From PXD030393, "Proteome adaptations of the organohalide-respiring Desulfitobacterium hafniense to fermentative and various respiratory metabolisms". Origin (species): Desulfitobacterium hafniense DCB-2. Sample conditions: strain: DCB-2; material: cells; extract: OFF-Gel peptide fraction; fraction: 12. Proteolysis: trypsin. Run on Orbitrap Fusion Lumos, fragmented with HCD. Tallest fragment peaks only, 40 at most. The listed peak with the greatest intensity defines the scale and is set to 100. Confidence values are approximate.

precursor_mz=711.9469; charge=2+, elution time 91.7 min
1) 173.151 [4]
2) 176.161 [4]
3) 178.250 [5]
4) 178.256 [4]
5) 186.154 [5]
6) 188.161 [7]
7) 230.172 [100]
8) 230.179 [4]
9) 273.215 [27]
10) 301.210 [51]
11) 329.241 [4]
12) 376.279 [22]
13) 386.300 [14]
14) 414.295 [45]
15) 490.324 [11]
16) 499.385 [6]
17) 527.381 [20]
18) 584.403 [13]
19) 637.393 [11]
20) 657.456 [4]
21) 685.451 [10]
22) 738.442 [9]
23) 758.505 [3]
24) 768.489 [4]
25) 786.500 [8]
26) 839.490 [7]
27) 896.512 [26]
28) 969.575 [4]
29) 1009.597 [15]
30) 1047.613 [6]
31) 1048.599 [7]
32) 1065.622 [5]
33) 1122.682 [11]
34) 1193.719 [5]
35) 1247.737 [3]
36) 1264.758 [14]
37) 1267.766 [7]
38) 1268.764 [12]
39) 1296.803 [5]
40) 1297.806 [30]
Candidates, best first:
- [TMT6plex]-ALLGTTFNK[TMT6plex], secure
Mods: a TMT 6/10/11-plex tag on the N-terminus and a TMT 6/10/11-plex tag on K9 | Theoretical neutral mass: 1421.8648 Da | Mass error: +10.1 ppm | Matched intensity: 77% | Backbone bonds with an ion: 8 of 8 | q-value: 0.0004 | Organism: Desulfitobacterium hafniense | Observed mass: 1421.879 Da | Order taken from the database: none
Peak assignments: 230.172 -> cleaved tag | 273.215 -> a1 | 301.210 -> b1 | 376.279 -> y1 | 386.300 -> a2 | 414.295 -> b2 | 490.324 -> y2 | 499.385 -> a3 | 527.381 -> b3 | 584.403 -> b4 | 637.393 -> y3 | 657.456 -> a5 | 685.451 -> b5 | 738.442 -> y4 | 758.505 -> a6 | 768.489 -> b6-H2O | 786.500 -> b6 | 839.490 -> y5 | 896.512 -> y6 | 1009.597 -> y7 | 1047.613 -> b8 | 1122.682 -> y8